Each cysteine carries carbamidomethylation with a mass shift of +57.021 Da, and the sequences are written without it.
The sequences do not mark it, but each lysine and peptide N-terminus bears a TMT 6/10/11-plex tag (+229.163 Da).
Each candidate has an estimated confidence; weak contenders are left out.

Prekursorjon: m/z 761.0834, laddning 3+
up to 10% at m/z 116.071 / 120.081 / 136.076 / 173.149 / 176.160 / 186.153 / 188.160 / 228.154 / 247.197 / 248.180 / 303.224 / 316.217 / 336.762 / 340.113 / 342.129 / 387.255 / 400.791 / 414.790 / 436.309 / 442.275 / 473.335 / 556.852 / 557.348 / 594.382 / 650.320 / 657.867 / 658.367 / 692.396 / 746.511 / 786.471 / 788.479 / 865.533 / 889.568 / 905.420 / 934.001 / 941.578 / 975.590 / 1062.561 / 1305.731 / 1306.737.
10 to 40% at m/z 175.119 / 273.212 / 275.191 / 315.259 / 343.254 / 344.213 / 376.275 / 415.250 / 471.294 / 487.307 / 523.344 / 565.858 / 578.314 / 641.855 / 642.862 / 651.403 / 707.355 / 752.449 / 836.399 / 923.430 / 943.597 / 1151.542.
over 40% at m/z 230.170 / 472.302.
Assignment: NAYEESLDQLE[Methyl]TLKR
Conf.: 90%
Molecular formula: C94[13C]8H167N23[15N]2O33 | Theoretical neutral mass: 2280.2367 Da | Bond coverage: 10 of 14 | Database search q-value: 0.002 | Measured neutral mass: 2280.228 Da | Residues whose order the peaks leave open: L7-D8, Q9-L10, T12-K14
Marked peaks:
136.08 → immonium Y
175.12 → y1
230.17 → cleaved tag
316.22 → a1
344.21 → b1
387.26 → a2
415.25 → b2
556.85 → y7-H2O++
557.35 → y7-NH3++
565.86 → y7++
578.31 → b3
707.36 → b4
746.51 → y4
836.40 → b5
889.57 → y5
905.42 → b6-H2O
923.43 → b6
934.00 → y13++
1151.54 → b8

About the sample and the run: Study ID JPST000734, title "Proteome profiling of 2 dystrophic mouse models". The sample is from Mus musculus. Protease: trypsin. The instrument in this experiment was Q Exactive; ions were fragmented by HCD.